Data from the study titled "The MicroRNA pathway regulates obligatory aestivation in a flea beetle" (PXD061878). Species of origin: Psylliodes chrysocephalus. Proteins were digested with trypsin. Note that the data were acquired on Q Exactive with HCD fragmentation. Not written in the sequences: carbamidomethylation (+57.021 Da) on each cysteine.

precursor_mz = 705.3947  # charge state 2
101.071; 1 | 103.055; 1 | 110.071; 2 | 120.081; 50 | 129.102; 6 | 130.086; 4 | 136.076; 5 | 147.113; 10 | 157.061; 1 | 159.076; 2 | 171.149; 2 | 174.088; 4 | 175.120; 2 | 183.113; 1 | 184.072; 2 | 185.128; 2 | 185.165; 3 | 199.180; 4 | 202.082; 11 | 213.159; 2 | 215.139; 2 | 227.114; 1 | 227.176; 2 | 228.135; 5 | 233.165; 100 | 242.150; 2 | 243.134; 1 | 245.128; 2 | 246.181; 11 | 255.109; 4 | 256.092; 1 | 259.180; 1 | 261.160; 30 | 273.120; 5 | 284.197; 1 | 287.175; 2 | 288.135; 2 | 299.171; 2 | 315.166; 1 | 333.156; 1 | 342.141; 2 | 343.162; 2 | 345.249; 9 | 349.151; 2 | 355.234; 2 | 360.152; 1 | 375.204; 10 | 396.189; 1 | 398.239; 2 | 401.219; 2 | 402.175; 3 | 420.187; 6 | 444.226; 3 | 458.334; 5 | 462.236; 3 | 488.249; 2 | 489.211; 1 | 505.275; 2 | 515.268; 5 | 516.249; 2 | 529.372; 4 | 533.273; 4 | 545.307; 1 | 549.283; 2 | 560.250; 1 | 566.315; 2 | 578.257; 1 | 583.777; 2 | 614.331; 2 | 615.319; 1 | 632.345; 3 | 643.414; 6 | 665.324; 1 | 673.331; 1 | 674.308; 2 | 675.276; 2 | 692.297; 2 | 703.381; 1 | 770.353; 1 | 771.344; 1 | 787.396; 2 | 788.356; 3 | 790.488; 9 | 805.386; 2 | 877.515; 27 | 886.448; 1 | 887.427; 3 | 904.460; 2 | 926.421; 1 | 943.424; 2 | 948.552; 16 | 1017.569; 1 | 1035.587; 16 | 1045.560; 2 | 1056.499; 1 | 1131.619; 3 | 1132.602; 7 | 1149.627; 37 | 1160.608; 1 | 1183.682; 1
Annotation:
y1 147.11
y2 246.18
y3 345.25
y4 458.33
y5 529.37
y6 643.41
y7 790.49
y8 877.52
y9 948.55
y10 1035.59
y11 1149.63
b2 261.16
b3 375.20
b4 462.24
b5 533.27
y1-H2O 129.10
y1-NH3 130.09
y10-H2O 1017.57
y11-H2O 1131.62
y11-NH3 1132.60
y11-H2O++ 566.32
b4-H2O 444.23
b5-NH3 516.25
a2 233.17
a5 505.28
int(SA) 159.08
int(NS-CO) 174.09
int(NS-H2O) 184.07
int(AL) 185.13
int(LV-CO) 185.17
int(NS) 202.08
int(LV) 213.16
int(IN) 228.14
int(NSA-H2O) 255.11
int(NSA) 273.12
int(ALV) 284.20
int(NAL) 299.17
int(INS) 315.17
int(FNA) 333.16
int(SFN) 349.15
int(NSAS) 360.15
int(NALV) 398.24
int(ASFN) 420.19
imm F 120.08
Best match: FINSASFNALVVK (confidence 0.99)
Modified residues: none | Calculated monoisotopic mass: 1408.7715 Da | Share of listed intensity explained: 81% | Bonds covered: 11 of 12 | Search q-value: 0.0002 | Taxon: Psylliodes chrysocephalus | Observed mass: 1408.775 Da | Stretches of unproven order: F1-I2